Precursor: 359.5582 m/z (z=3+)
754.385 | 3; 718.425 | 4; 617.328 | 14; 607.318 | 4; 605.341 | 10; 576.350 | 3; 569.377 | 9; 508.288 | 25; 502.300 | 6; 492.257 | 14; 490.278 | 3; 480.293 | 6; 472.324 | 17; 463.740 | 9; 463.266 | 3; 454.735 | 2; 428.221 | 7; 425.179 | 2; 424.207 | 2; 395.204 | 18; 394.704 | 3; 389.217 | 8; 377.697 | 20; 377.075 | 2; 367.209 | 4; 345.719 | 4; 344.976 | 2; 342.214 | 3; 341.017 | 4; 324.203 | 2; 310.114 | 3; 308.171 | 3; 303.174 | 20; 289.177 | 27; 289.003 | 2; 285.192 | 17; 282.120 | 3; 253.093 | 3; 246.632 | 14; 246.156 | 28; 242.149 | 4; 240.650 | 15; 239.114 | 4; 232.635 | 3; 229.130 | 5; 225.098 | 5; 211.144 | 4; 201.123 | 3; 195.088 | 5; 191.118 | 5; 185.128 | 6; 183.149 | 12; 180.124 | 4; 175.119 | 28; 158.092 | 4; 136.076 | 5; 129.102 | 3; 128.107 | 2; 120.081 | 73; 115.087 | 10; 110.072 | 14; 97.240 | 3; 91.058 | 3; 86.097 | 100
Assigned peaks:
y1 175.119
y2 246.156
y3(2+) 180.124
y4 472.324
y5 569.377
y5(2+) 285.192
b2 201.123
b4 395.204
b5 508.288
b6 605.341
b6(2+) 303.174
b7 718.425
y1-NH3 158.092
y2-NH3 229.130
y3-NH3 342.214
b5-H2O 490.278
a4 367.209
a5 480.293
int LP-CO 183.149
int LA 185.128
int HG 195.088
int LP 211.144
int SH 225.098
int SHG 282.120
int HGL 308.171
Imm-L/I 86.097
Imm-H 110.072
Candidates, best first:
1) ISHGLPILAR | 0.99
Mods: none
Theoretical neutral mass: 1075.6502 Da
Intensity explained: 55%
Bond coverage: 7 of 9
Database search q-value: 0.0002
From protein: Importin subunit alpha (Kap-alpha1, O76521)
Taxon: Drosophila melanogaster
Neutral mass: 1075.653 Da

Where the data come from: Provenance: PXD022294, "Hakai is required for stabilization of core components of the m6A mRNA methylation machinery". The sample analysed here came from Drosophila melanogaster. The sample: strain: S2R+; material: cells; silac mix: Hakai knockdown (heavy) vs lacZ control knockdown (light), forward. The protein sample was treated with trypsin for digestion. Fragmentation was carried out by HCD, with Q Exactive Plus as the instrument.